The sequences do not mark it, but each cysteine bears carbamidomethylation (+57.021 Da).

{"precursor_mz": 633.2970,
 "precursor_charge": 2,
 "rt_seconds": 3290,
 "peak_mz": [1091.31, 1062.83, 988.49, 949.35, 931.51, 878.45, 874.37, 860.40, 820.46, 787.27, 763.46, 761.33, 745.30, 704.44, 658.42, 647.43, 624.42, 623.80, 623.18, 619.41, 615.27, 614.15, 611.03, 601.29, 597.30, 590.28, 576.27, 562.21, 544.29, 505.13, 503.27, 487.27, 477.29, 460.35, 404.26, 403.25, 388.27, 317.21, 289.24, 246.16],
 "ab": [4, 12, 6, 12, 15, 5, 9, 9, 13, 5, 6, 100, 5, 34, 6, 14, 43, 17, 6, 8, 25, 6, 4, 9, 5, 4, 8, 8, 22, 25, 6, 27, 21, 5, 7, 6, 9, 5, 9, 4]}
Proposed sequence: GGYGGLGGGSDAAAR (high)
Elemental formula: C51H80N18O20 | Calculated mass: 1264.5796 Da | Bond coverage: 13 of 14 | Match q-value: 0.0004 | Protein match: Major ampullate spidroin 3B variant 2 (MaSp3B2, A0A8X7BMF5) | Position in protein: 659-673 | Neutral mass: 1264.579 Da
Peak assignments:
| m/z | ion |
|---|---|
| 246.16 | y_2 |
| 388.27 | y_4 |
| 477.29 | a_6 |
| 487.27 | b_6-H2O |
| 503.27 | y_5 |
| 505.13 | b_6 |
| 544.29 | b_7-H2O |
| 562.21 | b_7 |
| 576.27 | y_13++ |
| 590.28 | y_6 |
| 601.29 | b_8-H2O |
| 619.41 | b_8 |
| 624.42 | precursor-H2O++ |
| 647.43 | y_7 |
| 658.42 | b_9-H2O |
| 704.44 | y_8 |
| 745.30 | b_10-H2O |
| 761.33 | y_9 |
| 763.46 | b_10 |
| 860.40 | b_11-H2O |
| 874.37 | y_10 |
| 878.45 | b_11 |
| 931.51 | y_11 |
| 949.35 | b_12 |
| 988.49 | y_12 |
| 1091.31 | b_14 |

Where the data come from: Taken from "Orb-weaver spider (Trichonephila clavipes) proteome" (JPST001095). The sample was prepared from Trichonephila clavipes. Sample details: material: dragline silk. Peptides were generated by digestion with trypsin. The peptides were measured on LTQ Orbitrap. Fragment m/z values are accurate only to about 0.5.